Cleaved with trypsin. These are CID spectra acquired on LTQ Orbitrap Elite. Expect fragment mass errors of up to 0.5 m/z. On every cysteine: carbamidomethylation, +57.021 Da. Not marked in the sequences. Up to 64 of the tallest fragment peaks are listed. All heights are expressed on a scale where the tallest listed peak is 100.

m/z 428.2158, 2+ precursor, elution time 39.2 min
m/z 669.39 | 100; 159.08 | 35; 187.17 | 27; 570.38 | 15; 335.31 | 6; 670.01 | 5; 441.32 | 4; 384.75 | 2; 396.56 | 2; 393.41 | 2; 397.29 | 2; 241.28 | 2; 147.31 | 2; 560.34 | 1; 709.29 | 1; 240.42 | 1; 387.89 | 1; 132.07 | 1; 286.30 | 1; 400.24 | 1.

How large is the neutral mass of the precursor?
Take the m/z, subtract 1.00728, multiply what remains by 2, and you get 854.417 Da.

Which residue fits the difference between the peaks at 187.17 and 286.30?
For a gap of 99.13, the match is valine (V), with residue mass 99.07.

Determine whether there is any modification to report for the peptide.
No, there is none to report.

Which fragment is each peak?
y3 +YMK (441.32); y4 +E (570.38); y5 +V (669.39); y5(2+) (335.31); y6(2+) +V (384.75); b2 +SV (187.17); b3 +V (286.30); b4-H2O (397.29); b5-H2O (560.34); a2 (159.08)

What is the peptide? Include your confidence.
- SVVEYMK (0.99)

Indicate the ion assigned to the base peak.
Identity of m/z 669.39: y5 - the last 5 residues (VEYMK), charge 1+.

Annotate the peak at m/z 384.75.
Peak at m/z 384.75, assigned y6(2+): the last 6 residues (VVEYMK), charge 2+.

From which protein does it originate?
Protein timeless (tim, P49021), residues 134 to 140.

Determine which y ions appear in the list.
y3, y4, y5 and y6.